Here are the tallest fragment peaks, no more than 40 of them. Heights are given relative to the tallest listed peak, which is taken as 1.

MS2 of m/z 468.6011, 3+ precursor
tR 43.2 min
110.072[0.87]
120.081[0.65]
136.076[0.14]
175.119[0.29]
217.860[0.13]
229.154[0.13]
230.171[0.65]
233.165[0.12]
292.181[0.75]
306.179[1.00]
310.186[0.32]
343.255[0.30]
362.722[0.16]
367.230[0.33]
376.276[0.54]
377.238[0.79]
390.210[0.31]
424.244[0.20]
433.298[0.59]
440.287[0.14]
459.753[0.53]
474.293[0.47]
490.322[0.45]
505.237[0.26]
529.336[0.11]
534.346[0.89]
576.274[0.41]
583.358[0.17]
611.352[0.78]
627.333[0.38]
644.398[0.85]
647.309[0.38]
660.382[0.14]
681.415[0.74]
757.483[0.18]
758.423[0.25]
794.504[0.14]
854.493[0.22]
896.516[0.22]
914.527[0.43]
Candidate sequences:
1. [+229.1629]-IFPGLAADQSR, high, 99%
Modifications: a TMT 6/10/11-plex tag on the N-terminus; Mass error: +3.1 ppm; Explained intensity: 29%; Bond coverage: 8 of 10; Order not fixed by the main ion series: P3-G4, Q9-S10
Explained peaks:
120.081  imm. F
175.119  y(1)
230.171  whole tag
343.255  b(1)
390.210  y(3)
490.322  b(2)
505.237  y(4)
576.274  y(5)
644.398  b(4)
647.309  y(6)
757.483  b(5)

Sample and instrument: Source organism: Rattus norvegicus. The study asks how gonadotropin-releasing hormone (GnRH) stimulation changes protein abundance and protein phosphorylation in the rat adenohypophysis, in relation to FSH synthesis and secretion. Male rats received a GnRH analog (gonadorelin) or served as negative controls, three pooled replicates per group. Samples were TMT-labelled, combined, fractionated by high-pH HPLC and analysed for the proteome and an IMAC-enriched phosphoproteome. The sample: material: adenohypophysis; multiplexed conditions: negative control and GnRH (gonadorelin) treated. Protease: trypsin. Fragmentation: HCD; instrument: Q Exactive HF.